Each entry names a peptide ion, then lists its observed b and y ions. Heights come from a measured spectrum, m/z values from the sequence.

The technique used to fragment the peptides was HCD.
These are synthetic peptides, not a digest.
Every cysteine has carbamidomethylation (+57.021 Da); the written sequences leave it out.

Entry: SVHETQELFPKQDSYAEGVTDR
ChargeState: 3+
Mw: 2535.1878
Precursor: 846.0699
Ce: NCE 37
Product m/z	norm. int.	Ion
175.1190	100	y1
324.1666	83	b3
453.2092	35	b4
547.2834	67	y5
676.3260	31	y6
682.3155	26	b6
733.3495	36	y13++
747.3632	66	y7
811.3581	81	b7
910.4265	31	y8
924.4421	32	b8
997.4585	98	y9
1071.5105	17	b9
1112.4855	95	y10
1240.5441	64	y11
1368.6390	26	y12
1465.6918	56	y13

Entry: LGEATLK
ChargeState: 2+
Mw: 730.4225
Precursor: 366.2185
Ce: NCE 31
Product m/z	norm. int.	Ion
147.1128	12	y1
171.1128	12	b2
260.1969	15	y2
300.1554	3	b3
361.2445	10	y3
371.1925	1	b4
432.2816	14	y4
472.2402	4	b5
561.3243	16	y5
618.3457	100	y6

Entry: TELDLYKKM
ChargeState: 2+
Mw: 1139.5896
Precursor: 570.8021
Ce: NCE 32
Product m/z	norm. int.	Ion
150.0583	12	y1
231.0975	100	b2
278.1533	28	y2
341.7014	2	y5++
344.1816	6	b3
399.2149	2	y6++
406.2483	25	y3
455.7570	19	y7++
459.2086	13	b4
520.2783	10	y8++
569.3116	19	y4
572.2926	4	b5
682.3956	18	y5
735.3560	3	b6
797.4226	33	y6
910.5067	47	y7
1039.5492	4	y8

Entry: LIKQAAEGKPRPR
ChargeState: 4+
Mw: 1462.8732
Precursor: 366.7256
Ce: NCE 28
Product m/z	norm. int.	Ion
175.1190	3	y1
227.1754	5	b2
263.1664	6	y4++
272.1717	3	y2
277.6867	3	b5++
304.1788	3	y8+++
355.2704	1	b3
355.7246	41	y6++
413.2423	100	y11+++
420.2459	60	y7++
450.9370	45	y12+++
455.7645	39	y8++
483.3289	4	b4
491.2831	49	y9++
525.3256	7	y4
554.3661	7	b5
555.3123	98	y10++
619.3598	8	y11++
710.4420	2	y6

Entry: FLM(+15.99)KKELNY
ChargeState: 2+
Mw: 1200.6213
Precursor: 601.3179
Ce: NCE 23
Product m/z	norm. int.	Ion
182.0812	24	y1
261.1598	47	b2
296.1241	45	y2
408.1952	26	b3
409.2082	13	y3
453.7595	12	b7++
471.2417	69	y7++
510.7810	100	b8++
527.7837	52	y8++
536.2901	7	b4
664.3851	11	b5
666.3457	24	y5
793.4277	17	b6
794.4407	51	y6
906.5117	43	b7
941.4761	71	y7
1020.5547	9	b8

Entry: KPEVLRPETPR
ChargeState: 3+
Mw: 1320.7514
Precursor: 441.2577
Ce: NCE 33
Product m/z	norm. int.	Ion
175.1190	3	y1
226.1550	2	b2
272.1717	1	y2
300.1610	1	y5++
355.1976	1	b3
362.2292	1	b6++
373.2194	4	y3
378.2116	1	y6++
434.7536	2	y7++
484.2878	9	y8++
548.8091	16	y9++
597.3355	100	y10++
599.3148	8	y5

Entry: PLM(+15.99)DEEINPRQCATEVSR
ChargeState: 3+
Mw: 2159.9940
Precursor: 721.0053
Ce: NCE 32
Product m/z	norm. int.	Ion
175.1190	38	y1
211.1441	54	b2
358.1795	22	b3
361.2194	15	y3
602.2986	26	y10++
659.3201	49	y11++
715.8621	29	y12++
780.3834	42	y13++
844.9047	50	y14++
902.4182	100	y15++
975.9359	78	y16++
1032.4779	65	y17++

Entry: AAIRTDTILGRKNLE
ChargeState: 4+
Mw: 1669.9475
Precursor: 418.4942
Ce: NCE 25
Product m/z	norm. int.	Ion
143.0815	7	b2
148.0604	3	y1
206.6370	1	b4++
261.1445	1	y2
314.6743	1	b6++
314.8625	1	y8+++
358.7061	1	y6++
365.1981	1	b7++
375.1874	1	y3
412.2667	1	b4
415.2481	7	y7++
470.9440	1	b13+++
471.7902	3	y8++
472.6037	7	y12+++
503.2824	1	y4
510.2984	100	y13+++
513.3143	1	b5
522.3140	5	y9++
533.9774	84	y14+++
579.8275	1	y10++
628.3413	1	b6
630.3513	1	y11++
716.4050	4	y6
729.3890	1	b7
829.4890	4	y7

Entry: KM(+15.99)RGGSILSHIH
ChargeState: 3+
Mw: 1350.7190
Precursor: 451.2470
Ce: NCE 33
Product m/z	norm. int.	Ion
156.0768	100	y1
203.6135	1	y3++
245.1337	2	b4++
269.1608	9	y2
273.6445	1	b5++
303.6715	2	y5++
317.1605	2	b6++
360.2136	1	y6++
373.7025	2	b7++
406.2197	3	y3
430.2446	3	b8++
432.2403	1	y8++
473.7606	2	b9++
493.2518	9	y4
538.8016	1	y10++
542.2900	5	b10++
598.8320	1	b11++
606.3358	4	y5
612.3193	2	y11++
719.4199	1	y6
746.3978	2	b7
859.4818	1	b8
946.5139	2	b9

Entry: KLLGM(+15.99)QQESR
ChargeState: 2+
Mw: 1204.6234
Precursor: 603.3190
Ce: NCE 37
Product m/z	norm. int.	Ion
175.1190	70	y1
242.1863	41	b2
262.1510	83	y2
355.2704	22	b3
391.1936	11	y3
482.7295	9	y8++
519.2521	28	y4
647.3107	39	y5
794.3461	13	y6
851.3676	94	y7
964.4517	100	y8
1077.5358	31	y9

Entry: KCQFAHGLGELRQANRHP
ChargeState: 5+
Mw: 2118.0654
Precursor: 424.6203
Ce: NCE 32
Product m/z	norm. int.	Ion
116.0706	100	y1
209.0994	7	b3++
253.1295	7	y2
289.1329	6	b2
331.1897	24	y8+++
386.6816	6	b6++
409.2306	3	y3
415.1923	14	b7++
417.1915	9	b3
439.7388	6	y7++
495.5992	34	y13+++
496.2809	31	y8++
500.2451	4	b9++
509.2613	5	b13+++
519.2782	6	y14+++
523.2736	7	y4
560.8021	6	y9++
564.2599	9	b4
564.7664	4	b10++
568.3010	8	y15+++
589.3129	65	y10++
594.3107	8	y5
622.9883	8	b16+++
635.2970	11	b5
645.8549	9	y11++
674.3657	43	y12++
742.8951	4	y13++
778.4136	3	y14++

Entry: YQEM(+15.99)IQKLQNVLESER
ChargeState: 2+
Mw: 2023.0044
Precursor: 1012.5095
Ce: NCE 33
Product m/z	norm. int.	Ion
175.1190	27	y1
292.1292	48	b2
304.1616	3	y2
391.1936	35	y3
421.1718	36	b3
520.2361	31	y4
568.2072	24	b4
608.3383	3	y10++
633.3203	38	y5
672.3675	2	y11++
681.2913	14	b5
732.3887	14	y6
802.4272	11	y13++
809.3498	3	b6
846.4316	38	y7
866.9485	21	y14++
930.9778	8	y15++
937.4448	8	b7
974.4902	70	y8
1050.5288	3	b8
1087.5742	100	y9
1215.6692	61	y10
1343.7278	66	y11
1456.8118	21	y12